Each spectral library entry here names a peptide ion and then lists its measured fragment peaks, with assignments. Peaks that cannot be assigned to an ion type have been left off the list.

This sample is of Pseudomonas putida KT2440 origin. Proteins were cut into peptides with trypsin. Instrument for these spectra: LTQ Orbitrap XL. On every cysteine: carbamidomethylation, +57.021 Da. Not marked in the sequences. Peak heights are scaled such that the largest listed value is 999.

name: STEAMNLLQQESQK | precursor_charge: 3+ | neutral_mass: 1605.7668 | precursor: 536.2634
m/z            интенсивность  отнесение
129.102        227            y1-H2O
130.086        38             y1-NH3
147.113        85             y1
161.092        210            a2
171.076        80             b2-H2O
189.087        224            b2
199.180        151            internal-LL-CO
227.175        147            internal-LL
258.144        85             y2-NH3
362.202        287            y3
389.167        94             b4
491.241        160            y4
602.278        156            y5-NH3
619.302        352            y5
634.244        156            b6
729.343        284            y6-H2O
730.334        755            y6-NH3
747.356        999            y6
860.442        300            y7
Confidence in the match: 99%